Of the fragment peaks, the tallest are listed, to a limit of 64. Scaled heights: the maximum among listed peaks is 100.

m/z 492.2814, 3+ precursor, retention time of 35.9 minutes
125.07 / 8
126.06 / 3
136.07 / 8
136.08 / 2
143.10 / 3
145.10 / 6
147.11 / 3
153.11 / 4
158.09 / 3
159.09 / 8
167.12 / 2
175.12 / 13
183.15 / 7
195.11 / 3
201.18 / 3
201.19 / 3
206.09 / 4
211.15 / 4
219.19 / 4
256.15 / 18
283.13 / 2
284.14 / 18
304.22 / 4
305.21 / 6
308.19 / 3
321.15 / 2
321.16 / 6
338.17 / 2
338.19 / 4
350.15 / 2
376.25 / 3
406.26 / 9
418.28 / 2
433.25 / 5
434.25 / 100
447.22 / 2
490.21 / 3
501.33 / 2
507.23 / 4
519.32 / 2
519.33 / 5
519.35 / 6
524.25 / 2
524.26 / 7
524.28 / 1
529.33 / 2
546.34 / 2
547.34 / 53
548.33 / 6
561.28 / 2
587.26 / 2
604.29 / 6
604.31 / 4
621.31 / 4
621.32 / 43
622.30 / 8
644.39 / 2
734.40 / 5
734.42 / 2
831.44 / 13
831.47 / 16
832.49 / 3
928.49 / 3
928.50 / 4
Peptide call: (itraq8)-EIPPLPWYR (confidence 99%)
PTMs: an iTRAQ 8-plex tag on the N-terminus; Molecular formula: C65[13C]7H107N16[15N]O16; Calculated mass: 1473.8287 Da; Mass error: -4.3 ppm
What each peak is: b1 = 434.25 | b2 = 547.34 | int PW = 284.14 | int PW-CO = 256.15 | y1 = 175.12 | a1 = 406.26 | immonium W = 159.09 | immonium Y = 136.07 | y3 = 524.26 | y4-NH3 = 604.29 | y2-NH3 = 321.16 | tag ion = 305.21 | y5 = 734.40 | y3-NH3 = 507.23 | y7 = 928.50 | y4 = 621.31 | int PP = 195.11 | y1-NH3 = 158.09 | int PP-CO = 167.12 | b2-H2O = 529.33 | b3 = 644.39

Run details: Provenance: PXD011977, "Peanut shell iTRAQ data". In terms of species, the sample is from Arachis hypogaea. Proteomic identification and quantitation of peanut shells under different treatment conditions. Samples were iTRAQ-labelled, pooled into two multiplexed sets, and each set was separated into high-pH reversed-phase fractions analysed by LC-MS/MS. Experimental condition: run type: fraction series; material: shell; extract: high-pH reversed-phase peptide fraction; itraq channels: mixed treatment conditions. The protein sample was treated with trypsin for digestion. The peptides were measured on TripleTOF 5600.